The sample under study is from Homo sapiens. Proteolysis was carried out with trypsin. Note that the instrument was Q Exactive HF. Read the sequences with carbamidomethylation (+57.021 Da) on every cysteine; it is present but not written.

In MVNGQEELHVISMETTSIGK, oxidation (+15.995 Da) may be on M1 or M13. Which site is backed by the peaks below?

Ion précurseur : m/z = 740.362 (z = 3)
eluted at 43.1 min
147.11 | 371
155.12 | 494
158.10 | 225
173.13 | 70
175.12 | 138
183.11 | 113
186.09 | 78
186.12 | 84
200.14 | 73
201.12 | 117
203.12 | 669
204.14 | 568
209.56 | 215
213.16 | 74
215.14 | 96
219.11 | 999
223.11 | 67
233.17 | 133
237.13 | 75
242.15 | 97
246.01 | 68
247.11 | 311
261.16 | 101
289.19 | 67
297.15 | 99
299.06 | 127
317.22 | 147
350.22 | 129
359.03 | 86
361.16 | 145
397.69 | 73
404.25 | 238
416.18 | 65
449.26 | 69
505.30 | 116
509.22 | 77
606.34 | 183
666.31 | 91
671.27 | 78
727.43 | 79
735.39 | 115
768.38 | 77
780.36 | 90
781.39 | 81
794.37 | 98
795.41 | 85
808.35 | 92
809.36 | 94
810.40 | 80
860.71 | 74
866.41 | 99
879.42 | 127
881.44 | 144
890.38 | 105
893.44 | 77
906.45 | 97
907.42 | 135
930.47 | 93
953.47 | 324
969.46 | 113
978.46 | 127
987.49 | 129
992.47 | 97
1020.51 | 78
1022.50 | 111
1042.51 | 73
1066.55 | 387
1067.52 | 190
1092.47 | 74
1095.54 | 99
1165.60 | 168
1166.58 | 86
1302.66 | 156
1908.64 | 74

On the basis of b2 at 247.11, y9 at 953.47 and y10 at 1066.55, the site that fits is M1, not M13. site: M1 | peptide: M[+15.9949]VNGQEELHVISMETTSIGK.

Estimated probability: 0.99
Ions assigned: 147.11 = y1, 183.11 = b2-CH4SO, 186.12 = y2-H2O, 204.14 = y2, 219.11 = a2, 247.11 = b2, 297.15 = b3-CH4SO, 317.22 = y3, 350.22 = internal LHV, 361.16 = b3, 404.25 = y4, 505.30 = y5, 606.34 = y6, 735.39 = y7, 953.47 = y9, 978.46 = y18-NH3(2+), 1066.55 = y10, 1165.60 = y11, 1302.66 = y12